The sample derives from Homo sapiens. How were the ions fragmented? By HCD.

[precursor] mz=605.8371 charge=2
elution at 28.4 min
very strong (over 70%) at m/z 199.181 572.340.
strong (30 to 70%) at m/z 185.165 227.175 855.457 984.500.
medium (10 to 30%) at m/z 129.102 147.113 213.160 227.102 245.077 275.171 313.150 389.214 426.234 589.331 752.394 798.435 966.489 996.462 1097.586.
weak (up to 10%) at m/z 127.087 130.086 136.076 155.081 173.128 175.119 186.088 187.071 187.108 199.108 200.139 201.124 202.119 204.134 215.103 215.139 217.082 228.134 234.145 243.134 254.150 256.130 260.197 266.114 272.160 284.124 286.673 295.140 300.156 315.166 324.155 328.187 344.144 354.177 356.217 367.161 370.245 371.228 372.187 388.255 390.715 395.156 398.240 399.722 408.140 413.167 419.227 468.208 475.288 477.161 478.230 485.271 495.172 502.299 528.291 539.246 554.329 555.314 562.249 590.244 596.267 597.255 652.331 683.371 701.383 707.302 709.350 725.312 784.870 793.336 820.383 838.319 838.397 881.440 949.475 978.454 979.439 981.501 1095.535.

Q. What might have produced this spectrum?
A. ILEGPEPSQLK
Confidence in the match: confident, 99%
Runners-up: none

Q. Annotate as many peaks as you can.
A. {"y5": 572.340, "a2": 199.181, "y8": 855.457, "b2": 227.175, "y9": 984.500, "y9-H2O": 966.489, "y7": 798.435, "PSQ internal": 313.150, "PE internal": 227.102, "y1": 147.113, "y10": 1097.586, "PSQL internal": 426.234, "y1-H2O": 129.102, "LE internal": 243.134, "EGP-H2O internal": 266.114, "LE-CO internal": 215.139, "PSQ-H2O internal": 295.140, "y3": 388.255, "EGP internal": 284.124, "y7++": 399.722, "y6": 701.383, "y5-H2O": 554.329, "y6-H2O": 683.371, "y4": 475.288, "y1-NH3": 130.086, "y7-H2O++": 390.715, "LEG internal": 300.156, "GP internal": 155.081, "PE-CO internal": 199.108, "y3-NH3": 371.228, "EGPE internal": 413.167, "EG internal": 187.071, "PEP internal": 324.155, "y5++": 286.673, "b3": 356.217, "y2": 260.197, "y3-H2O": 370.245, "PEPSQL internal": 652.331, "y5-NH3": 555.314, "PEPSQ internal": 539.246, "GP-CO internal": 127.087, "y8-H2O++": 419.227}

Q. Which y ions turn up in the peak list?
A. y1, y2, y3, y4, y5, y6, y7, y8, y9 and y10.

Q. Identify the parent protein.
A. Importin subunit beta-1 (KPNB1, Q14974), residues 393 to 403.

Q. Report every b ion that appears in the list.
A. b2 and b3.